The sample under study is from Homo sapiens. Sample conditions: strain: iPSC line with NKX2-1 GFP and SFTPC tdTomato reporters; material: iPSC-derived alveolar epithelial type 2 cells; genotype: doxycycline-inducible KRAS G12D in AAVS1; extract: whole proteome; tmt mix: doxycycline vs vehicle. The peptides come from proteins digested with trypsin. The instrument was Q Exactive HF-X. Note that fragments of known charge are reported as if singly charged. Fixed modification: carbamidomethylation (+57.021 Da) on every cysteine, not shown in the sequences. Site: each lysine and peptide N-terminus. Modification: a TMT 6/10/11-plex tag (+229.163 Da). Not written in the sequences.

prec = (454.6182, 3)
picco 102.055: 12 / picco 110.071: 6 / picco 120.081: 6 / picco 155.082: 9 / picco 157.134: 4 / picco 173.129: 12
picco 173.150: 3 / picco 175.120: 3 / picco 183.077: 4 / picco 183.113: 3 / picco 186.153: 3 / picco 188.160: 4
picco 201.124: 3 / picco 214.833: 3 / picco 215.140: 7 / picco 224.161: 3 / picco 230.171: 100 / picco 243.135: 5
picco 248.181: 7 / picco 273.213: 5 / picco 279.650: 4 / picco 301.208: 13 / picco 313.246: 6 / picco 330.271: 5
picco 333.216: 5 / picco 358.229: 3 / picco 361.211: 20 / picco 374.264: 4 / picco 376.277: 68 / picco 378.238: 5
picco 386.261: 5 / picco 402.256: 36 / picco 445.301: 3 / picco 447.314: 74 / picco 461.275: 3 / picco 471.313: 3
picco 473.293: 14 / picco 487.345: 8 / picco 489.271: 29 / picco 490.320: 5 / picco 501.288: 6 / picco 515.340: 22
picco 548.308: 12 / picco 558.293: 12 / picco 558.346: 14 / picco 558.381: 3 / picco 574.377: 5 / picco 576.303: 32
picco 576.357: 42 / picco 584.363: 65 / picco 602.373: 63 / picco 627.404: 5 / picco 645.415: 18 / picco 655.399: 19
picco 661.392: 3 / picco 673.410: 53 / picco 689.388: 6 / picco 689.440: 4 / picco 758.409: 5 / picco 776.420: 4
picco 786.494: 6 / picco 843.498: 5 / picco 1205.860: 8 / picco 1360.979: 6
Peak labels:
mz,ion
376.28,y1 +K
447.31,y2 +A
224.16,y2++
576.36,y3 +E
689.44,y4 +L
301.21,b1 +A
402.26,b2 +T
515.34,b3 +I
602.37,b4 +S
673.41,b5 +A
786.49,b6 +L
558.35,y3-H2O
584.36,b4-H2O
655.40,b5-H2O
273.21,a1
374.26,a2
487.35,a3
574.38,a4
645.42,a5
173.13,int. IS-CO
183.11,int. IS-H2O
201.12,int. IS
215.14,int. TI
243.14,int. LE
102.06,imm(E)
230.17,tag ion
Match: ATISALEAK (0.99)
Modifications: only the fixed ones
Theoretical neutral mass: 1360.8332 Da
Precursor mass error: -0.3 ppm
Explained intensity: 71%
Protein match: Myosin-10 (MYH10, P35580)
Location: 1814-1822